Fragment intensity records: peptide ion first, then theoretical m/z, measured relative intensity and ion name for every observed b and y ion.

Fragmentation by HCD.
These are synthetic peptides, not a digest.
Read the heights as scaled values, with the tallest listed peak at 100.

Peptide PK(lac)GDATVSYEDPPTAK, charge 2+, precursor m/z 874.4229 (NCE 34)
513.303 = 100 (y5)
470.225 = 15 (b4)
298.176 = 13 (b2)
416.250 = 11 (y4)
1235.543 = 9 (b11)
147.113 = 6 (y1)
355.198 = 6 (b3)
1450.670 = 6 (y14)
541.262 = 6 (b5)
1007.468 = 5 (y9)
642.309 = 4 (b6)
319.198 = 4 (y3)
741.378 = 4 (b7)
218.150 = 3 (y2)
1207.584 = 3 (y11)
1106.536 = 2 (y10)

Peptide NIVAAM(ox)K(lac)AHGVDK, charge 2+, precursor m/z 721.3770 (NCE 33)
228.134 = 100 (b2)
1115.551 = 51 (y10)
327.203 = 42 (b3)
1214.620 = 39 (y11)
607.814 = 26 (y11(2+))
1044.514 = 25 (y9)
555.289 = 23 (y5)
418.230 = 20 (y4)
826.442 = 18 (y7)
147.113 = 18 (y1)
262.140 = 16 (y2)
626.326 = 15 (y6)
973.477 = 13 (y8)
558.279 = 11 (y10(2+))
398.240 = 10 (b4)
522.761 = 5 (y9(2+))
469.277 = 4 (b5)

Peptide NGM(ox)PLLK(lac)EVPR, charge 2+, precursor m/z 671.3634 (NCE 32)
1023.620 = 100 (y8)
319.107 = 41 (b3)
512.313 = 39 (y8(2+))
813.483 = 37 (y6)
175.119 = 30 (y1)
700.399 = 28 (y5)
272.172 = 23 (y2)
172.072 = 19 (b2)
500.283 = 13 (y4)
371.240 = 12 (y3)
926.567 = 11 (y7)
585.831 = 11 (y9(2+))
1070.555 = 3 (b9)
971.487 = 2 (b8)
842.444 = 1 (b7)

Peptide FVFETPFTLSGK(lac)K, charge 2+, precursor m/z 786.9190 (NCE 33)
949.535 = 100 (y8)
247.144 = 55 (b2)
1326.694 = 36 (y11)
491.282 = 33 (y4)
1050.583 = 32 (y9)
1179.626 = 24 (y10)
705.414 = 21 (y6)
404.250 = 14 (y3)
604.366 = 14 (y5)
394.213 = 12 (b3)
852.483 = 10 (y7)
347.229 = 9 (y2)
147.113 = 9 (y1)
475.271 = 8 (y8(2+))
523.255 = 6 (b4)
525.795 = 6 (y9(2+))
624.303 = 4 (b5)

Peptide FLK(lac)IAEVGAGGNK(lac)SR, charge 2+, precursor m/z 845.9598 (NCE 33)
818.411 = 100 (y8)
1117.560 = 99 (y11)
461.276 = 86 (b3)
1230.644 = 55 (y12)
917.480 = 47 (y9)
1046.522 = 41 (y10)
690.353 = 26 (y6)
761.390 = 17 (y7)
1430.760 = 11 (y13)
261.160 = 9 (b2)
175.119 = 8 (y1)
633.331 = 5 (y5)
574.360 = 5 (b4)
262.151 = 4 (y2)
645.397 = 3 (b5)
774.440 = 3 (b6)
576.310 = 3 (y4)
559.283 = 2 (y11(2+))